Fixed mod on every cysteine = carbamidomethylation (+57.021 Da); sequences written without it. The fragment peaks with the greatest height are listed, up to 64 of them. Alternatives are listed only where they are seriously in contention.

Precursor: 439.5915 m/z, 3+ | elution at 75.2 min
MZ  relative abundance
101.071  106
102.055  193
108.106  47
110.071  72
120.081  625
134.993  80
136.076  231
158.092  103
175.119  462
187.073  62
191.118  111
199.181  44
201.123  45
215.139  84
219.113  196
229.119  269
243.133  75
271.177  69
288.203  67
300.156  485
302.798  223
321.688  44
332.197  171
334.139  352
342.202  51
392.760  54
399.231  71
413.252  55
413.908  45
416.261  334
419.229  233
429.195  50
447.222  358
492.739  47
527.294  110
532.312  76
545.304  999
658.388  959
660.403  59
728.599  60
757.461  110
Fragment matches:
101.071,imm. Q
102.055,imm. E
120.081,imm. F
158.092,y1-NH3
175.119,y1
187.073,internal DA
191.118,internal AF-CO
201.123,a2
215.139,internal LE-CO
219.113,internal AF
229.119,b2
243.133,internal LE
271.177,y2-NH3
288.203,y2
300.156,b3
332.197,internal AFL
334.139,internal DAF
342.202,internal VLE
399.231,y3-NH3
416.261,y3
419.229,a4
447.222,b4
527.294,y4-H2O
545.304,y4
658.388,y5
757.461,y6
Rank 1: LDAFLVLEQLR
Estimated probability: 0.99
Modifications: none
Precursor mass error: +2.0 ppm
Matched intensity: 85%
From protein: Myosin-11 (MYH11, P35749)
Location: 690-700
Species: Homo sapiens
Order not fixed by the main ion series: L1-D2

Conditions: Sample organism: Homo sapiens. Sample conditions: material: left anterior descending coronary artery, proximal segment. Peptides were produced with trypsin as the protease. Spectra from Q Exactive HF, fragmentation method HCD.